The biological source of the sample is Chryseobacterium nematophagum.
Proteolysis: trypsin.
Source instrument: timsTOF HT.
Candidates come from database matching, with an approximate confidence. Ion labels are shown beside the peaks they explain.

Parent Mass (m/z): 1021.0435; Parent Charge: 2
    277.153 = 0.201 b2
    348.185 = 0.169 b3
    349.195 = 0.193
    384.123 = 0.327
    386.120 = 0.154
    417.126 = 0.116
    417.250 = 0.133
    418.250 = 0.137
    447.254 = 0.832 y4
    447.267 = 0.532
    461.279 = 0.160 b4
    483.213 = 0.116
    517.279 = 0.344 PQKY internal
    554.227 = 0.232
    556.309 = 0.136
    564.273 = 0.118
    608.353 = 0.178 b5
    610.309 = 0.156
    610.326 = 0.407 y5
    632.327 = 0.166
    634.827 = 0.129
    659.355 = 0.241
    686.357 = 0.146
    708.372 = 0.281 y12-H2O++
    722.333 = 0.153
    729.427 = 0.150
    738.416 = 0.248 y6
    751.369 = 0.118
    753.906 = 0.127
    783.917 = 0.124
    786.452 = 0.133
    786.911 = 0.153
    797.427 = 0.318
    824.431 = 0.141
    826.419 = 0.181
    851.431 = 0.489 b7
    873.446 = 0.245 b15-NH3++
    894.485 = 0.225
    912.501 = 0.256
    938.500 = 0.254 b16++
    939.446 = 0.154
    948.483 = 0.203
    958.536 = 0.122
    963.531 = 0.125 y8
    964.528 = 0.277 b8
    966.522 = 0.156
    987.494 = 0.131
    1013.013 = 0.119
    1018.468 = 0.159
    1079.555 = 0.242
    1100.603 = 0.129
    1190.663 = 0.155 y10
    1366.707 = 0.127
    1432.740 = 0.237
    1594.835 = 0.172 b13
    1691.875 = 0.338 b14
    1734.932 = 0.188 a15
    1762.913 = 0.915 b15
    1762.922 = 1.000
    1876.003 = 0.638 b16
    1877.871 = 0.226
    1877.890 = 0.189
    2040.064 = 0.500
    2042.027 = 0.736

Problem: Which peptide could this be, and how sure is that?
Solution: IYALFNEINPQKYPAIF
How sure: 0.99
Other possibilities: none in contention

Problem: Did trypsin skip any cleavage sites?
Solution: Count: 1. Location: after K12.